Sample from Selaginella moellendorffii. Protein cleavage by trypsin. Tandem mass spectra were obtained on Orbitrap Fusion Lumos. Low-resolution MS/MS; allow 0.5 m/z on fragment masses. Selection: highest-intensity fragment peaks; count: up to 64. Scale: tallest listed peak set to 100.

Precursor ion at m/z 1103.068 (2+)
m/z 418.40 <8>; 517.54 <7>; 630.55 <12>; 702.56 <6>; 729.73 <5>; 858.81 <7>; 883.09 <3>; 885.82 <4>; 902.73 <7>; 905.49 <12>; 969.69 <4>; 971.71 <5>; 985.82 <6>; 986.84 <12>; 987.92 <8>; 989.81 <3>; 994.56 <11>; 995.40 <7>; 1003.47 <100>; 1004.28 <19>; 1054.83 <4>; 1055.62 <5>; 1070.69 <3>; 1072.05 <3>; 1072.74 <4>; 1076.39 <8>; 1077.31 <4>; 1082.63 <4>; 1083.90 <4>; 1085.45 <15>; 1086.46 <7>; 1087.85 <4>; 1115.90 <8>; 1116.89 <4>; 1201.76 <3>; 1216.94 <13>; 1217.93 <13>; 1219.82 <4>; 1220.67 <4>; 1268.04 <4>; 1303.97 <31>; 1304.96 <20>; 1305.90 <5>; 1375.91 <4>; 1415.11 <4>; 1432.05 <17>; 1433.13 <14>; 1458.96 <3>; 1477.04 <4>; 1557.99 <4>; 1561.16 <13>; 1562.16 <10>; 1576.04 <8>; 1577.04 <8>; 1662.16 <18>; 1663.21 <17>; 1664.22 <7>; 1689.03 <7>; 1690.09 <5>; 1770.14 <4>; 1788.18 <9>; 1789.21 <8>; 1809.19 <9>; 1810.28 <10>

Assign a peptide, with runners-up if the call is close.
EAPVFTEQSTEQEVLVTGIK - very high, 99%

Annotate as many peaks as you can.
418.40 → y4
517.54 → y5
630.55 → y6
729.73 → y7
858.81 → y8
902.73 → b8
971.71 → b9-H2O
986.84 → y9
987.92 → y9 13C
989.81 → b9
1003.47 → y18++
1072.74 → b10-H2O
1115.90 → y10
1116.89 → y10 13C
1201.76 → b11-H2O
1216.94 → y11
1219.82 → b11
1303.97 → y12
1304.96 → y12 13C
1432.05 → y13
1433.13 → y13 13C
1458.96 → b13-H2O
1477.04 → b13
1557.99 → b14-H2O
1561.16 → y14
1562.16 → y14 13C
1576.04 → b14
1577.04 → b14 13C
1662.16 → y15
1663.21 → y15 13C
1689.03 → b15
1690.09 → b15 13C
1770.14 → b16-H2O
1788.18 → b16
1789.21 → b16 13C
1809.19 → y16
1810.28 → y16 13C

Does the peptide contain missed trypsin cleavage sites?
No missed sites.